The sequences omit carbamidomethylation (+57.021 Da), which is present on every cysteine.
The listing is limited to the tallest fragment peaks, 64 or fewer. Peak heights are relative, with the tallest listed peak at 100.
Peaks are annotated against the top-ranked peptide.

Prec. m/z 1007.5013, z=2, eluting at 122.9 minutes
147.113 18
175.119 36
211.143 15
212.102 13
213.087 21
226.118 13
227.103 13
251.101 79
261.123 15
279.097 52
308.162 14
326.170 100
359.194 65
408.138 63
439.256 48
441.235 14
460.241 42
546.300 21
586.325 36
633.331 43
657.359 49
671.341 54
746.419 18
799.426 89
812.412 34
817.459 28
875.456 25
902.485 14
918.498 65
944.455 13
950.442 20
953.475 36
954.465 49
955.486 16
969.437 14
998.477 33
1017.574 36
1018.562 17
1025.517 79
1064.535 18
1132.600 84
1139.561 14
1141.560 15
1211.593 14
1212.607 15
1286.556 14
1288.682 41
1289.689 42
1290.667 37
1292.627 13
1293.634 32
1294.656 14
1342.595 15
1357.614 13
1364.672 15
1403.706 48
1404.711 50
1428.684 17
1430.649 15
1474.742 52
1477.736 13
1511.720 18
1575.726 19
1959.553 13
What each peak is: y1+ +K 147.113; y3+ +PD 359.194; y4+ +T 460.241; y7+ +PEI 799.426; y9+ +PE 1025.517; y10+ +N 1139.561; y12+ +M(ox)A 1357.614; y13+ +A 1428.684; y14+ +F 1575.726; b2+ +DP 213.087; b3+ +I 326.170; b4+ +I 439.256; b5+ +F 586.325; b6+ +A 657.359; y12-CH4SO+ 1293.634; y13-CH4SO+ 1364.672; b3-H2O+ 308.162; parent-H2O++ 998.477; int. PEIT 441.235
Candidate peptides:
* DPIIFAM(ox)ANPEPEITPDK [good]
Elemental formula: C90H140N20O30S
Matched intensity: 35%
Measured neutral mass: 2012.988 Da
Order not shown by the fragments: D1-P2, M7-A8, P10-E11, P12-I14, P16-D17

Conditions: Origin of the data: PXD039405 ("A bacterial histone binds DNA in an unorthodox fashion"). Recorded for this sample: organism: Bdellovibrio bacteriovorus; material: cells; extract: whole cell extract; method: Q Exactive, HCD, 120 min gradient. The sample was digested using trypsin. Which fragmentation method? HCD.